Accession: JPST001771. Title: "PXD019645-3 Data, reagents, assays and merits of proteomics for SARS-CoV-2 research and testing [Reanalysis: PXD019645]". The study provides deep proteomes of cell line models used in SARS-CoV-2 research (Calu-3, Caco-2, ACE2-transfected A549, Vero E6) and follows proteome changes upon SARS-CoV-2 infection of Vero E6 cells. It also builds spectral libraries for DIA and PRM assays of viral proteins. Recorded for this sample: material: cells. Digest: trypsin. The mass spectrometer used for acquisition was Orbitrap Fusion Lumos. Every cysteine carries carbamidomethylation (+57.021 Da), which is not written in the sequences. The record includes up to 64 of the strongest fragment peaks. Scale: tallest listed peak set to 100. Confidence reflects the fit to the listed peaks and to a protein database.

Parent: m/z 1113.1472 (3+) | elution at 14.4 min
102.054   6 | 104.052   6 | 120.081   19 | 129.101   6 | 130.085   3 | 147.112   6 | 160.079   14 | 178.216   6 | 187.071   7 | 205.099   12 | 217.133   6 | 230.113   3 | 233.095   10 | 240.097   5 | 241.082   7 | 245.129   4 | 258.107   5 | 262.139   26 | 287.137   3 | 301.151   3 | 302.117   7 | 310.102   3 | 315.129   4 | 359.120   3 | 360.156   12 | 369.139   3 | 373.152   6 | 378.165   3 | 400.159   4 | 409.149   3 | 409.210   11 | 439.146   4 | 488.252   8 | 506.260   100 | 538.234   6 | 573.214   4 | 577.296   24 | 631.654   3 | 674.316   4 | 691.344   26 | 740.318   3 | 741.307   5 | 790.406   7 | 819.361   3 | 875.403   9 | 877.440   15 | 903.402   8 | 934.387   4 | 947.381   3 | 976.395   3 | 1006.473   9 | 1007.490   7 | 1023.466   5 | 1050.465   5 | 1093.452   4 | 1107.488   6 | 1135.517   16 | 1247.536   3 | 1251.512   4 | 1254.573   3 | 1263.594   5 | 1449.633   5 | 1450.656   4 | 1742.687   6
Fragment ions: 506.260: y(4), 691.344: y(6), 262.139: y(2), 577.296: y(5), 120.081: imm. F, 1135.517: y(10), 877.440: y(8), 360.156: int PFD, 205.099: a(2), 409.210: y(3), 233.095: b(2), 875.403: a(8), 1006.473: y(9), 488.252: y(4)-H2O, 903.402: b(8), 302.117: b(3)-H2O, 790.406: y(7), 187.071: int GE, 1107.488: b(10), 102.054: imm. E, 217.133: int PF-CO, 104.052: imm. M, 538.234: b(5), 129.101: y(1)-H2O, 147.112: y(1), 373.152: b(4)-H2O, 258.107: int EQ, 1449.633: y(13), 1050.465: b(9), 240.097: int EQ-H2O, 1263.594: y(11), 315.129: int GEQ, 1093.452: b(19)-NH3++, 674.316: y(6)-NH3, 245.129: int PF, 400.159: int DHF, 976.395: y(17)-H2O++, 130.085: y(1)-NH3, 230.113: int EQ-CO, 1254.573: b(11), 359.120: int NDE, 301.151: int SVN
Top candidate: MTSAFIDHFGFNDEEFGEQEESVNAPFDK (near certain)
PTMs: none
Molecular formula: C148H205N35O52S
Theoretical neutral mass: 3336.4194 Da
Mass error: +0.1 ppm
Matched intensity: 81%
Bonds covered: 18 of 28
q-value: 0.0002
Order not shown by the fragments: M1-T2, S3-F5, I6-H8, N12-F16, G17-E18